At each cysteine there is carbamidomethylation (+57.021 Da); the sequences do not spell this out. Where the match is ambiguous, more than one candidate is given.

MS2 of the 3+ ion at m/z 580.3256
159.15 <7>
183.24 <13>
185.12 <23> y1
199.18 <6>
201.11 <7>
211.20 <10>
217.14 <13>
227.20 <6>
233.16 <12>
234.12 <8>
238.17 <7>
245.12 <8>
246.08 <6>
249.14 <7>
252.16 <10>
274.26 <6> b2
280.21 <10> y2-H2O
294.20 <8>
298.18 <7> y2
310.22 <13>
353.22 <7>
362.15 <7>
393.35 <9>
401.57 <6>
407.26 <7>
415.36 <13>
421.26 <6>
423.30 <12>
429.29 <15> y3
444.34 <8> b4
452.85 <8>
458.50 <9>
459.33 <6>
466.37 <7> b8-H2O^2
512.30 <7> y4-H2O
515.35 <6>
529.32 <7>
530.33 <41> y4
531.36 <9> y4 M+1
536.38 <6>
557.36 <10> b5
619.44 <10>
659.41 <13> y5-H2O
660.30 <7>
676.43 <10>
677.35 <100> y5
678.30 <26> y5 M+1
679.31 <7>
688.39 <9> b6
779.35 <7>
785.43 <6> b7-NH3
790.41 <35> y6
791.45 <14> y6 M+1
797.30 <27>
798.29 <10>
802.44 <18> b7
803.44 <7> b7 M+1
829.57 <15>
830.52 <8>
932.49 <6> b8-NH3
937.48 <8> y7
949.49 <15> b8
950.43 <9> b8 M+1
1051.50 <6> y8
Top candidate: K(+8)HAVLMNFLFTMLR(+10) - firm, 99%
Elemental formula: C68[13C]12H129N15[15N]6O17S2 | Theoretical neutral mass: 1737.9541 Da | Error: +0.5 ppm | Share of listed intensity explained: 54% | Taxon: Homo sapiens | Order not fixed by the main ion series: K1-H2, A3-V4

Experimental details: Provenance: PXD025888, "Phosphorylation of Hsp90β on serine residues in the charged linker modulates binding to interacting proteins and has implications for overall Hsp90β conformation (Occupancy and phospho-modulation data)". Taxonomy: Homo sapiens. The data come from Orbitrap Fusion. Fragment tolerance: 0.5 m/z.